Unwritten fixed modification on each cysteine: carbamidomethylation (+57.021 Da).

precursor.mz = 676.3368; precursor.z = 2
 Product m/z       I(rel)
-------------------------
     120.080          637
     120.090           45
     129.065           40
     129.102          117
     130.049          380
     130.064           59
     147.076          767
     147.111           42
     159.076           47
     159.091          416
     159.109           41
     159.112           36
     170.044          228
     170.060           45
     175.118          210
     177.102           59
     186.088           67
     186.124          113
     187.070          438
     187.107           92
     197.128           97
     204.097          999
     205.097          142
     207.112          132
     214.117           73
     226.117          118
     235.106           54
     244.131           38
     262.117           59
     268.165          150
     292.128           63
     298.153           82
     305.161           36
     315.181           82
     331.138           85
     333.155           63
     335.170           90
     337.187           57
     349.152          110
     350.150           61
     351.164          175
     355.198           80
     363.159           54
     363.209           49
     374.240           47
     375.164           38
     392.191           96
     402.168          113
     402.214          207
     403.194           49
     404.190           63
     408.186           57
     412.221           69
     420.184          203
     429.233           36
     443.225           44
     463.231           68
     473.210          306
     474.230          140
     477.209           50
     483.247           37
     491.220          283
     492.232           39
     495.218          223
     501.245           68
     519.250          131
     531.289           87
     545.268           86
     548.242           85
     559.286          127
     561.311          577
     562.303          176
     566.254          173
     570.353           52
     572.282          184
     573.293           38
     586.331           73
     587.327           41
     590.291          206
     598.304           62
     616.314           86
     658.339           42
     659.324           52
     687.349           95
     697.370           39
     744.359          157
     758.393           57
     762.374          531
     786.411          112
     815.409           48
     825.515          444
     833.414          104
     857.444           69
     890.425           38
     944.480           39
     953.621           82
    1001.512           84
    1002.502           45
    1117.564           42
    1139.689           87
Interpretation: VSGFGAAPVASGFGQ
Est. probability: 0.99
Chemical formula: C61H90N16O19
Precursor mass error: +1.7 ppm
Intensity explained: 53%
Precursor neutral mass: 1350.659 Da
Cleavage: one end was not made by the enzyme
Stretches of unproven order: V1-S2, F4-A6
Explained peaks:
120.080: Imm-F
129.065: y1-H2O
130.049: y1-NH3
147.076: y1
159.076: AS internal
159.112: a2
177.102: GF-CO internal
186.088: y2-H2O
187.070: y2-NH3
187.107: b2
197.128: PV internal
204.097: y2
205.097: GF internal
226.117: b3-H2O
244.131: b3
262.117: GFG internal
268.165: APV internal
292.128: SGF internal
333.155: y3-H2O
349.152: SGFG internal
351.164: y3
355.198: PVAS internal
408.186: y4
477.209: y5-H2O
495.218: y5
501.245: b6-H2O
519.250: b6
548.242: y6-H2O
559.286: PVASGF internal
566.254: y6
572.282: b7-H2O
590.291: b7
687.349: b8
744.359: y8-H2O
762.374: y8
786.411: b9
815.409: y9-H2O
833.414: y9
857.444: b10
944.480: b11

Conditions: Sample from Caenorhabditis elegans. The sample: material: embryos; treatment: heat stress (26 °C); extract: GFP-Trap immunoprecipitation. For digestion, trypsin was used. Peptides were fragmented with HCD and the spectra were recorded on Orbitrap Exploris 480.